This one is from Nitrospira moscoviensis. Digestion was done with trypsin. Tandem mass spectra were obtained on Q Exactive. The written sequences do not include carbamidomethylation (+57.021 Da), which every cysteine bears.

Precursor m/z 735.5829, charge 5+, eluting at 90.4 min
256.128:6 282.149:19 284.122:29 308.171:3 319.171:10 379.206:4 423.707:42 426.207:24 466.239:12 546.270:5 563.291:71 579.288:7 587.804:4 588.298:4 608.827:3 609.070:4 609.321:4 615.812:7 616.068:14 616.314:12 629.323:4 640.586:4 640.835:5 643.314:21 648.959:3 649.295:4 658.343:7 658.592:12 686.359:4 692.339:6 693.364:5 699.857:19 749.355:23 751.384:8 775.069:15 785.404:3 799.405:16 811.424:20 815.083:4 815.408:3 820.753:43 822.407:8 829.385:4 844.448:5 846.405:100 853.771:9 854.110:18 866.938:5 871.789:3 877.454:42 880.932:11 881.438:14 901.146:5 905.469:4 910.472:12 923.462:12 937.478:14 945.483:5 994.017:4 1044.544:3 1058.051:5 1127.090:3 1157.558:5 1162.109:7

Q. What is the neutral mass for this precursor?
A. The neutral mass is 3672.878 Da, from (m/z − 1.00728) × 5.

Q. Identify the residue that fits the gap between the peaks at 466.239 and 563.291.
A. Observed 97.052, residue mass 97.053, matched to proline (P).

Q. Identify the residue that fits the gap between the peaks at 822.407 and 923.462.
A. With a residue mass of 101.048, threonine (T) matches the gap of 101.055.

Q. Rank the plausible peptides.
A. RGPDGPIETPHQLAQYLLQHAHVAVVPGEPFGSR
How sure: very strong, 99%

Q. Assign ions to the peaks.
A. 319.171 [y3] | 466.239 [y4] | 563.291 [y5] | 282.149 [y5^2] | 692.339 [y6] | 749.355 [y7] | 846.405 [y8] | 423.707 [y8^2] | 945.483 [y9] | 1044.544 [y10] | 426.207 [b4] | 693.364 [b7] | 822.407 [b8] | 923.462 [b9] | 1157.558 [b11] | 579.288 [b11^2] | 643.314 [b12^2] | 699.857 [b13^2] | 799.405 [b15^2] | 880.932 [b16^2] | 937.478 [b17^2] | 994.017 [b18^2] | 1058.051 [b19^2] | 751.384 [b20^3] | 1162.109 [b21^2] | 775.069 [b21^3] | 820.753 [b22^3] | 853.771 [b23^3] | 877.454 [b24^3] | 910.472 [b25^3] | 546.270 [y5-NH3] | 829.385 [y8-NH3] | 284.122 [PGE internal] | 308.171 [AHV internal] | 379.206 [HQL internal] | 854.110 [b23^3 isotope] | 881.438 [b16^2 isotope]

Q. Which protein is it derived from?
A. Aminotransferase (aspC, A0A0K2GBZ8), residues 335 to 368.